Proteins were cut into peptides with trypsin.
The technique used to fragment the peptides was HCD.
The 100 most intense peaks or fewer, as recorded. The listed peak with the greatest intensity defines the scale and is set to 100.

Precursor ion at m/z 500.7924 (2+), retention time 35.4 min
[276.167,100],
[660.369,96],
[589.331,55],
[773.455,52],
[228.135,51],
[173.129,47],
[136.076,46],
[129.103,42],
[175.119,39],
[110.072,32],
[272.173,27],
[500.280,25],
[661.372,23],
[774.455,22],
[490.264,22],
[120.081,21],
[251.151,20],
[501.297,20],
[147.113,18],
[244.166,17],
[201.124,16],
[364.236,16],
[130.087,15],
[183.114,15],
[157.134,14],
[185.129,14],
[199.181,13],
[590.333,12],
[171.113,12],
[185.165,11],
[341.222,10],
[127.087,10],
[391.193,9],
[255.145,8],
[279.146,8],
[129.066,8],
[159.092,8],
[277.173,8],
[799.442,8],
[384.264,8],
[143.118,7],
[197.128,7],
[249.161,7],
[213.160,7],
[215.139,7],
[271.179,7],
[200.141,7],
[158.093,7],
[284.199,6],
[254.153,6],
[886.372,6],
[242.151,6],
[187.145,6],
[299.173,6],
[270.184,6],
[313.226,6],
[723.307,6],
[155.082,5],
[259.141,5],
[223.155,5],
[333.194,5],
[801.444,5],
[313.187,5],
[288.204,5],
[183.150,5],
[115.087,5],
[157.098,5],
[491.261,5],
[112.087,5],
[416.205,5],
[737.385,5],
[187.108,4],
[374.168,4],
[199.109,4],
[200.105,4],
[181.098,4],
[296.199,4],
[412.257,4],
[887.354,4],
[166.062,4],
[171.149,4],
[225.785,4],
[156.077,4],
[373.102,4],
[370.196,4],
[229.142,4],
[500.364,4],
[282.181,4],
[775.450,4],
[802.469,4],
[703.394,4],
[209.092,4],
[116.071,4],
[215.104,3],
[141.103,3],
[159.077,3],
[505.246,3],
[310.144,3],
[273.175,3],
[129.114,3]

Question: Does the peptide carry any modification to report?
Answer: No, there is none to report.

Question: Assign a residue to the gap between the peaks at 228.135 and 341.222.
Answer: Between the peaks lies a gap of 113.087, matching leucine or isoleucine (L/I), for which the residue mass is 113.084.

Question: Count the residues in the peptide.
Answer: Length: 10 residues.

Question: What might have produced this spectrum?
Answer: AGVLAVVDTR 0.99

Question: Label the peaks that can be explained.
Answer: 112.087 (Imm-R-NH3), 129.066 (b2), 129.114 (Imm-R), 158.093 (y1-NH3), 175.119 (y1), 200.141 (a3), 228.135 (b3), 259.141 (y2-NH3), 270.184 (internal GVL), 276.167 (y2), 277.173 (y2 isotope), 284.199 (internal VLA), 313.226 (a4), 341.222 (b4), 374.168 (y3-NH3), 384.264 (a5), 391.193 (y3), 412.257 (b5), 490.264 (y4), 589.331 (y5), 590.333 (y5 isotope), 660.369 (y6), 661.372 (y6 isotope), 773.455 (y7), 774.455 (y7 isotope)

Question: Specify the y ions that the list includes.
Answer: y1, y2, y3, y4, y5, y6 and y7.

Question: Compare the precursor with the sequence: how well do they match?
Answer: The theoretical value, m/z 500.7929, yields a relative error of -1.0 ppm.